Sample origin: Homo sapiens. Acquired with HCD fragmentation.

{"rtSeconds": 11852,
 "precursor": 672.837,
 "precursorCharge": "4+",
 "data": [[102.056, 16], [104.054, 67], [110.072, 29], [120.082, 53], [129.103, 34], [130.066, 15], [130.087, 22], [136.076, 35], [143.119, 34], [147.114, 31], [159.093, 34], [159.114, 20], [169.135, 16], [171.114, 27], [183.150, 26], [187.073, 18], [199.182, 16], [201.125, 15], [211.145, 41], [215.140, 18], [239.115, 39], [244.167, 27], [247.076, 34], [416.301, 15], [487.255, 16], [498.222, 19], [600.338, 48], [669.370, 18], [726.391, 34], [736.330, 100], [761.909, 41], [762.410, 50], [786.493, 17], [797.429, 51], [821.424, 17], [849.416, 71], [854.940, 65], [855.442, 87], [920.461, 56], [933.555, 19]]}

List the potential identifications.
THPVEDGIMDAANFEQFLQERIK [99%]

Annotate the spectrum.
immonium E (102.056), immonium M (104.054), immonium H (110.072), immonium F (120.082), y1-H2O (129.103), y1-NH3 (130.087), internal GI-CO (143.119), y1 (147.114), internal GI (171.114), internal DA (187.073), b2 (239.115), internal MD (247.076), y3 (416.301), internal PVEDG (498.222), y10 2+ (669.370), y11 2+ (726.391), b7 (736.330), y12 2+ (761.909), y12 2+ isotope (762.410), y6 (786.493), y13 2+ (797.429), a8 (821.424), b8 (849.416), y14 2+ (854.940), y14 2+ isotope (855.442), y15 2+ (920.461), y7 (933.555)

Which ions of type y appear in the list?
y1, y3, y6, y7, y10, y11, y12, y13, y14 and y15.

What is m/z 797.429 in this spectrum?
The peak at m/z 797.429 belongs to y13 2+, i.e. the last 13 residues (AANFEQFLQERIK), charge 2+.